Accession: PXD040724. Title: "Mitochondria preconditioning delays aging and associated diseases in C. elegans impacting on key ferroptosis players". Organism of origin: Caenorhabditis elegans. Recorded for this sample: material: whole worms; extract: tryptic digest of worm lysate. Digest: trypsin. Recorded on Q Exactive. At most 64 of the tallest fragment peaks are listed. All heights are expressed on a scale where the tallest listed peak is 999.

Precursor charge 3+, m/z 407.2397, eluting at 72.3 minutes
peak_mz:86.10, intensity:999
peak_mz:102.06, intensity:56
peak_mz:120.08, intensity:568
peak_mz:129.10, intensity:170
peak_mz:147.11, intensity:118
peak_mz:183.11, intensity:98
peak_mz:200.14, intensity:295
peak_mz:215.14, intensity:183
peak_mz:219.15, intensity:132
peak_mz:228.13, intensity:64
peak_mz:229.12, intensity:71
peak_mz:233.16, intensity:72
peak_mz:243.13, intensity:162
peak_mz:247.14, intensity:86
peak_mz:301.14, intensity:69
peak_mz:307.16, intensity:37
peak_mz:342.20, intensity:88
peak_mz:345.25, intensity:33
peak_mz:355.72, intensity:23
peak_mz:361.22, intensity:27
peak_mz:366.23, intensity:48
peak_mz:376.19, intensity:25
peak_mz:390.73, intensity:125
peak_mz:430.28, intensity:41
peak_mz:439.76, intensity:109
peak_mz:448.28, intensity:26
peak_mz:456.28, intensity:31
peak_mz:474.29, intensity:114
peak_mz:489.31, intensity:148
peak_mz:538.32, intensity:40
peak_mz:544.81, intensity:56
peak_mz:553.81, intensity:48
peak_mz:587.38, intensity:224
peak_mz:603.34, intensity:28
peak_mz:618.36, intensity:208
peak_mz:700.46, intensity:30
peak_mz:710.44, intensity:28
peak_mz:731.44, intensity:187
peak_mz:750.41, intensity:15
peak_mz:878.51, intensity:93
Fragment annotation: 147.11: y(1) +K; 489.31: y(4) +SVR; 618.36: y(5) +E; 731.44: y(6) +L; 366.23: y(6)^2; 878.51: y(7) +F; 439.76: y(7)^2; 553.81: y(9)^2 +EV; 243.13: b(2) +IE; 342.20: b(3) +V; 129.10: y(1)-H2O; 544.81: y(9)-H2O^2; 215.14: a(2); 219.15: int. VF-CO; 229.12: int. EV; 247.14: int. VF; 376.19: int. EVF; 86.10: immonium L/I; 102.06: immonium E; 120.08: immonium F
Top candidate: IEVFLESVRK
How sure: 0.99
Lower-ranked matches: -
Share of listed intensity explained: 71% | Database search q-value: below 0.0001 | From protein: Insulin-degrading enzyme (CELE_F44E7.4, O16249) | Taxon: Caenorhabditis elegans | Precursor neutral mass: 1218.697 Da | Residues the ladder does not order: S7-R9